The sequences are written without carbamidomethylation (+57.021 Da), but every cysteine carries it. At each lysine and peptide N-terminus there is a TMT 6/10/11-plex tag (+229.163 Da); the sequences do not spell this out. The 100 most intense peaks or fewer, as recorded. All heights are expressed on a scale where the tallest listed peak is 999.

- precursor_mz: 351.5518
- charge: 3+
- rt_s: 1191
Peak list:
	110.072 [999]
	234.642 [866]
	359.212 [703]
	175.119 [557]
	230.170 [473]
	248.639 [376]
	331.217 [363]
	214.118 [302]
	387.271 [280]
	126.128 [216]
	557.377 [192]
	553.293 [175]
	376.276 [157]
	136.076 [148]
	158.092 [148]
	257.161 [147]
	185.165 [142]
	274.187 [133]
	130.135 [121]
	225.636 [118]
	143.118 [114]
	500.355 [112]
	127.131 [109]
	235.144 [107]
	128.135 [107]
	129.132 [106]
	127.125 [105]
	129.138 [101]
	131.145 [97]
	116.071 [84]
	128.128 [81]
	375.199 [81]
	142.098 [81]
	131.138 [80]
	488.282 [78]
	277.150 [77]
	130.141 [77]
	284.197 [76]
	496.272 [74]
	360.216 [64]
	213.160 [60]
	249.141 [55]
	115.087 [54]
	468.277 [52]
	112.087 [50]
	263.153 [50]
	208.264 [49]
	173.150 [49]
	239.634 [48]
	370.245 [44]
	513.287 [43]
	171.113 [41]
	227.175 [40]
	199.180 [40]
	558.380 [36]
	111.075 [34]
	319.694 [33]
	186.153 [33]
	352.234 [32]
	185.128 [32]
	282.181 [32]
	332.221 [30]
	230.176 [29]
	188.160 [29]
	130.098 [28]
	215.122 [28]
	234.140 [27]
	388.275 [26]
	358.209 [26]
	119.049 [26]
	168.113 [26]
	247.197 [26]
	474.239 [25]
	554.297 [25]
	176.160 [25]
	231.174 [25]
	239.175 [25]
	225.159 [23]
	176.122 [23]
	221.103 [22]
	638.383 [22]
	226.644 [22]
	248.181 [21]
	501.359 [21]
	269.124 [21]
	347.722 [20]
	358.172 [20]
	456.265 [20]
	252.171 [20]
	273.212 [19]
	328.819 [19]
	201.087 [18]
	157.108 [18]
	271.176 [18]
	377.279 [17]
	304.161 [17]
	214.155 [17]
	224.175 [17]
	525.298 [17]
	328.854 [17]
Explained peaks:
y1 +R 175.12
y2 +V 274.19
y3 +L 387.27
y4 +L 500.36
y5 +G 557.38
y6²⁺ +H 347.72
b1 +E 359.21
b2 +H 496.27
b2²⁺ 248.64
b3 +G 553.29
b3²⁺ 277.15
y1-H2O 157.11
y1-NH3 158.09
y2-NH3 257.16
y3-NH3 370.25
b2-H2O²⁺ 239.63
a1 331.22
a2 468.28
a3 525.30
internal GL-CO 143.12
internal GL 171.11
internal LV-CO 185.17
internal LL-CO 199.18
internal LV 213.16
internal LL 227.18
internal GLL 284.20
imm. H 110.07
imm. R-NH3 112.09
cleaved tag 230.17
reporter ion 126.13
reporter ion 127.13
reporter ion 127.13
reporter ion 128.13
reporter ion 128.14
reporter ion 129.13
reporter ion 129.14
reporter ion 130.14
reporter ion 130.14
reporter ion 131.14
reporter ion 131.15
imm. H M+1 111.08
y1 M+1 176.12
cleaved tag M+1 231.17
b2²⁺ M+1 249.14
a1 M+1 332.22
b1 M+1 360.22
y3 M+1 388.28
y4 M+1 501.36
b3 M+1 554.30
y5 M+1 558.38
Sequences that fit:
  EHGLLVR - 99%
PTMs: only the fixed ones
Theoretical neutral mass: 1051.6341 Da
Precursor error: -0.5 ppm
Explained intensity: 70%
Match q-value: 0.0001
Source protein: HBS1-like protein (HBS1L, Q9Y450)
Neutral mass: 1051.634 Da
Order taken from the database: none

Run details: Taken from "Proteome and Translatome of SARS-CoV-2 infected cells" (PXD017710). Sampled organism(s): Homo sapiens. Sample details: run type: fraction series; material: cells; fraction: 3. Digest: trypsin. Instrument and fragmentation method: Q Exactive HF, HCD.